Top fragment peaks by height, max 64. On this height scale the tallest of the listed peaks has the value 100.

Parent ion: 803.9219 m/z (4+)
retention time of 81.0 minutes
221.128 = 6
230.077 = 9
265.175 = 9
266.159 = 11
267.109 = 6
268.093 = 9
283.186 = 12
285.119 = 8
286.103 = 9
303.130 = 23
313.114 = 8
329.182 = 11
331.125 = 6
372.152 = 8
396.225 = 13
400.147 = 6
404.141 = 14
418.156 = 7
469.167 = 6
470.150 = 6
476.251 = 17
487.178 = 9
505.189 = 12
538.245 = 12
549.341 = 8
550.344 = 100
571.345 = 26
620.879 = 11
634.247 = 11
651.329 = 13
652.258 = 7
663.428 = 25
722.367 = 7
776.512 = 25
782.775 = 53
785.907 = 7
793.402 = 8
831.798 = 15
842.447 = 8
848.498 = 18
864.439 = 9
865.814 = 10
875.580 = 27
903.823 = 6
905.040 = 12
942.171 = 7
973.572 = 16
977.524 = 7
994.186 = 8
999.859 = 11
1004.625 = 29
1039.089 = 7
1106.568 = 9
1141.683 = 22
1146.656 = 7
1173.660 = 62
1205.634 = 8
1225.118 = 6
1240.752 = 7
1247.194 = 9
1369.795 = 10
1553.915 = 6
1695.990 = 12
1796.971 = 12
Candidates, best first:
- SQSSNDTFPTAMHIAAAIEVHEVLLPGLQK(+8)	very high, 99%
Mods: a heavy SILAC label on K30
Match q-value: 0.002
Order not fixed by the main ion series: S1-Q2, S4-N5, D6-T7, P9-A11, A17-I18, P26-L28, Q29-K30
Peak assignments:
m/z 230.077: internal ND
m/z 265.175: y2-H2O
m/z 266.159: y2-NH3
m/z 267.109: internal HE
m/z 283.186: y2
m/z 285.119: b3-H2O
m/z 286.103: b3-NH3
m/z 303.130: b3
m/z 313.114: internal NDT-H2O
m/z 331.125: internal NDT
m/z 372.152: b4-H2O
m/z 396.225: internal PGLQ
m/z 404.141: internal SSND
m/z 418.156: internal SNDT
m/z 487.178: b5-NH3
m/z 538.245: internal PTAMH
m/z 550.344: y5
m/z 571.345: y10²⁺
m/z 620.879: y11²⁺
m/z 651.329: internal PTAMHI
m/z 663.428: y6
m/z 776.512: y7
m/z 782.775: y22³⁺
m/z 831.798: y23³⁺
m/z 848.498: y16²⁺
m/z 875.580: y8
m/z 903.823: y25³⁺
m/z 905.040: y17²⁺
m/z 973.572: y18²⁺
m/z 999.859: y28³⁺
m/z 1004.625: y9
m/z 1039.089: y19²⁺
m/z 1141.683: y10
m/z 1173.660: y22²⁺
m/z 1240.752: y11
m/z 1247.194: y23²⁺
m/z 1369.795: y12
m/z 1553.915: y14
m/z 1695.990: y16

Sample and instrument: For digestion, trypsin was used. Acquisition details: instrument Q Exactive HF, fragmentation HCD.